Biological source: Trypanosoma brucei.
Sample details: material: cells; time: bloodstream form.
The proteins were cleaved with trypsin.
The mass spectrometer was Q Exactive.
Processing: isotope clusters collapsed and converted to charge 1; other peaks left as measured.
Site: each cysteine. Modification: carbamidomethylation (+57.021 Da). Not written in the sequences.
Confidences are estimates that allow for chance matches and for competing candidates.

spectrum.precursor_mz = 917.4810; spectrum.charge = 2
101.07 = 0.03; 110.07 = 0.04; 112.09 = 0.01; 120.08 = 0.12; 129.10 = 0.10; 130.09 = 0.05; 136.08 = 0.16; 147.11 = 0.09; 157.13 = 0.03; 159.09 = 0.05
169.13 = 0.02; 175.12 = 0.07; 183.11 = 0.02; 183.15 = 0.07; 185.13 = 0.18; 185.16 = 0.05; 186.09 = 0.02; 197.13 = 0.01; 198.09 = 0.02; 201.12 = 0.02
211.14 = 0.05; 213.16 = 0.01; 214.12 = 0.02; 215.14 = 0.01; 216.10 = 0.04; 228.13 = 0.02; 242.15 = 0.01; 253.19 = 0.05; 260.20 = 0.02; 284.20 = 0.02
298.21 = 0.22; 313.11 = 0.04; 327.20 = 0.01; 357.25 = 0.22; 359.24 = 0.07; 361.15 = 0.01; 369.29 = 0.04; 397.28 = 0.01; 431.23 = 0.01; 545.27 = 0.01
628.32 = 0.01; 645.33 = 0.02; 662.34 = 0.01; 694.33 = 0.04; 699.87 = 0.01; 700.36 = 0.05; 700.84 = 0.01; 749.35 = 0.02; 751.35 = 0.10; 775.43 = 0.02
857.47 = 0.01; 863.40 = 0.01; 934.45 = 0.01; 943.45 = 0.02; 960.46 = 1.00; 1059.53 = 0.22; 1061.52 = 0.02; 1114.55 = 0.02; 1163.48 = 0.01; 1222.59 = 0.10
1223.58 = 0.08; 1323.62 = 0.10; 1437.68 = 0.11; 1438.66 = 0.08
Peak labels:
175.12 y1 +R
359.24 y3 +LA
749.35 y7
863.40 y8 +N
960.46 y9 +P
1059.53 y10 +V
1222.59 y11 +Y
1323.62 y12 +T
1437.68 y13 +N
185.13 b2 +LA
298.21 b3 +L
397.28 b4 +V
775.43 b7 +NTY
943.45 y9-NH3
857.47 b8-NH3
157.13 a2
369.29 a4
169.13 internal-VP-CO
185.16 internal-LV-CO
197.13 internal-VP
198.09 internal-NT-H2O
213.16 internal-LV
214.12 internal-VN
216.10 internal-NT
284.20 internal-ALV
327.20 internal-LVN
112.09 Imm-R-NH3
136.08 Imm-Y
Putative peptide: LALVNTYVPNSGMDLAR (99%)
Mods: none
Elemental formula: C80H132N22O25S
Calculated monoisotopic mass: 1832.9455 Da
Matched intensity: 63%
Cleavages seen: 11 of 16
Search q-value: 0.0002
Taxon: Trypanosoma brucei
Observed mass: 1832.947 Da
Residues the ladder does not order: L1-A2, S11-D14, L15-A16